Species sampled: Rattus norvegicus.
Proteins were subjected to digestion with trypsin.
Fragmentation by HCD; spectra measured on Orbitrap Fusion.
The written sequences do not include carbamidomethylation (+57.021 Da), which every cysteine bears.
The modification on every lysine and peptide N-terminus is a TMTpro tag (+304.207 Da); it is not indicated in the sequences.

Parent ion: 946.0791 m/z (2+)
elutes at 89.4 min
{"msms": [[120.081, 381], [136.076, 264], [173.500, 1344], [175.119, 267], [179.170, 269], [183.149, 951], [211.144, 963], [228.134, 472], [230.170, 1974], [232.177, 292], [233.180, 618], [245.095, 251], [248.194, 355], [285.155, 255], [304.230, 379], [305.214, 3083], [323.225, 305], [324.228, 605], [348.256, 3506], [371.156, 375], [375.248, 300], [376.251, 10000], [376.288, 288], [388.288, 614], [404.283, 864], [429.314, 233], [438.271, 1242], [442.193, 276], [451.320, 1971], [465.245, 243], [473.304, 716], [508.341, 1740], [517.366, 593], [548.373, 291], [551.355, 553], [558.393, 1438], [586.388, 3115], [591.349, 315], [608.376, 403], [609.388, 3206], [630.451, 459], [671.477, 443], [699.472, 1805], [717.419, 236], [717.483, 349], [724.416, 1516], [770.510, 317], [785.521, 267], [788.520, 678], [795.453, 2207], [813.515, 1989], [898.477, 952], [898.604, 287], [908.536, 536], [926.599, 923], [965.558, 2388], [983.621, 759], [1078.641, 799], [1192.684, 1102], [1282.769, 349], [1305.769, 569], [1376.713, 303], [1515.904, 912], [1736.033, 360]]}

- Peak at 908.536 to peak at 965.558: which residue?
  The residue mass of glycine (G) is 57.021, which matches the gap of 57.022.

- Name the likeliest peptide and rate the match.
  - APIINIGIADTGK [99%]

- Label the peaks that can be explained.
  PI-CO internal at 183.15, PI internal at 211.14, IN internal at 228.13, NIG internal at 285.16, whole tag at 305.21, PII internal at 324.23, a1 at 348.26, b1 at 376.25, PIIN internal at 438.27, y1 at 451.32, b2 at 473.30, y2 at 508.34, PIINI internal at 551.36, a3 at 558.39, b3 at 586.39, PIINIG internal at 608.38, y3 at 609.39, a4 at 671.48, b4 at 699.47, y4 at 724.42, a5 at 785.52, y5 at 795.45, b5 at 813.52, a6 at 898.60, y6 at 908.54, b6 at 926.60, y7 at 965.56, b7 at 983.62, y8 at 1078.64, y9 at 1192.68, b10 at 1282.77, y10 at 1305.77, y12 at 1515.90

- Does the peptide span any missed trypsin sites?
  Missed cleavages: none.

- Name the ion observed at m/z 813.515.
  mz=813.515; ion=b5; description=the first 5 residues (APIIN), charge 1+

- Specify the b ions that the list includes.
  b1, b2, b3, b4, b5, b6, b7 and b10.